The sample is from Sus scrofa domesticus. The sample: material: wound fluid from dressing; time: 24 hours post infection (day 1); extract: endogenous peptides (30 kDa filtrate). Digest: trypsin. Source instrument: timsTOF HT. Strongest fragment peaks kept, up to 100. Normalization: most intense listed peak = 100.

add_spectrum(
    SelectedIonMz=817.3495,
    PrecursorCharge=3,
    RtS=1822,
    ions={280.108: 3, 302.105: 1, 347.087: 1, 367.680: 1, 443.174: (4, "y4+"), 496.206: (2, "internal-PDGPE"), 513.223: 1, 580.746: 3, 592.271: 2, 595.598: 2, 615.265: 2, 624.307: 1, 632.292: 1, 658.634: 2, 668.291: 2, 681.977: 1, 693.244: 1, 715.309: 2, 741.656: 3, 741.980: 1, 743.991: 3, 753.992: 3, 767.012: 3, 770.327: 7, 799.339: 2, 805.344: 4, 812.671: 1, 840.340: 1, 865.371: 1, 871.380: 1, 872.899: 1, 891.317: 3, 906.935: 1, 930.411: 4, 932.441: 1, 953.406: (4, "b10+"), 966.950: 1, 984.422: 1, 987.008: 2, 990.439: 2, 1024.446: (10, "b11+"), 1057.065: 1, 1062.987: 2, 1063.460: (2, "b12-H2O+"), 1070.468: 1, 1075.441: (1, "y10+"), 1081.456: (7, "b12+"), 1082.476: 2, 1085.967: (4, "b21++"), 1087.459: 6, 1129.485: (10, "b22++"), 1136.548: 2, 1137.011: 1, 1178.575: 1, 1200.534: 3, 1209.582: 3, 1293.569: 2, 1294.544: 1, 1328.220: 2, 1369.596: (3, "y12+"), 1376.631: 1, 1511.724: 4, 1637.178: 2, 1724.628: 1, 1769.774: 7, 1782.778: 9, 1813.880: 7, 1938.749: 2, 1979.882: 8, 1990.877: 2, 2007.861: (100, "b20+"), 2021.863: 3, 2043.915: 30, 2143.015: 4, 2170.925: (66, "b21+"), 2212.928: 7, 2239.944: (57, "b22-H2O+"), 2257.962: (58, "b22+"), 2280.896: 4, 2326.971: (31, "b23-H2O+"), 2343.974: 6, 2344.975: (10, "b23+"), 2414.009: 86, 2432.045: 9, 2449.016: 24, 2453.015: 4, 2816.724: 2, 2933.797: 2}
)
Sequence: THPGGPGSDFAGFFHPDGPEYSSS
Confidence: 50%
Close rivals: none found
Precursor neutral mass: 2449.027 Da